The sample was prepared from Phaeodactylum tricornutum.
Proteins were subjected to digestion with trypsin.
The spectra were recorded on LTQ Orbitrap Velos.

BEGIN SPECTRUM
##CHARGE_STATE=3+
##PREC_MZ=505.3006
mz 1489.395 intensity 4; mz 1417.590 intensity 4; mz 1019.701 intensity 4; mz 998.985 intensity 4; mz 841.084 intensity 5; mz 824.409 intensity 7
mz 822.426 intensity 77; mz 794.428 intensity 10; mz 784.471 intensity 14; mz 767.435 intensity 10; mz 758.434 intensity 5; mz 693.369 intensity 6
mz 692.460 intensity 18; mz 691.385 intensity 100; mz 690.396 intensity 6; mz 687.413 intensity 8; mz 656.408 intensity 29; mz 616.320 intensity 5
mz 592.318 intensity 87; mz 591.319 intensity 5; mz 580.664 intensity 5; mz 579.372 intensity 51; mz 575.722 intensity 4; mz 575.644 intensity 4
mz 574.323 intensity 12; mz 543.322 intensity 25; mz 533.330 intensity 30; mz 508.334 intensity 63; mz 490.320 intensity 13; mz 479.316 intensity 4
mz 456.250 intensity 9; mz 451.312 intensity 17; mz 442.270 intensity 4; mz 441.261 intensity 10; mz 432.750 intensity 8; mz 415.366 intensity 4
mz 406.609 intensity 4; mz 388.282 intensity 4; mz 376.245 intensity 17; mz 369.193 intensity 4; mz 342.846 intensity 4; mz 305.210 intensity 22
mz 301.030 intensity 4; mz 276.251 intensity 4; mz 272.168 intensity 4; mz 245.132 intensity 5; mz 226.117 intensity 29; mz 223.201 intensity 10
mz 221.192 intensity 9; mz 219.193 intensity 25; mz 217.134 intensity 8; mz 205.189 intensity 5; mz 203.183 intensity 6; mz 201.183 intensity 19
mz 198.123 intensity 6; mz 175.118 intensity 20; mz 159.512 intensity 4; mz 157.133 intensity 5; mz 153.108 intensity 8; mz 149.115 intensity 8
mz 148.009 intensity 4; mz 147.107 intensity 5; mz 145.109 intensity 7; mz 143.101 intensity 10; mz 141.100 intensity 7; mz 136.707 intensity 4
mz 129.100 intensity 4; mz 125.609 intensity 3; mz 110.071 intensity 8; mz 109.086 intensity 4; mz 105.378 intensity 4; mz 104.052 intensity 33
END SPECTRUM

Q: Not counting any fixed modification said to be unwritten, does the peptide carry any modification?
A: Yes, report an iTRAQ 8-plex tag on the N-terminus and an iTRAQ 8-plex tag on K9.

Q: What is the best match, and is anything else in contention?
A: (itraq8)-ATDVMLAGK(itraq8)
Probability correct: 99%

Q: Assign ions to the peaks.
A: immonium M at 104.052, whole tag at 305.210, b1 at 376.245, y1 at 451.312, y2-H2O at 490.320, y2 at 508.334, y3 at 579.372, b3 at 592.318, b4 at 691.385, y4 at 692.460, a5 at 794.428, b5 at 822.426

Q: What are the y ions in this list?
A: y1, y2, y3 and y4.

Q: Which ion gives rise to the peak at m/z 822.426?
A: m/z 822.426 is labelled b5, which refers to the first 5 residues (ATDVM), charge 1+.

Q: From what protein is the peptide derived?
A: Adenosylhomocysteinase (PHATRDRAFT_18319, B7FT14), residues 253 to 261.

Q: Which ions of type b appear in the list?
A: b1, b3, b4 and b5.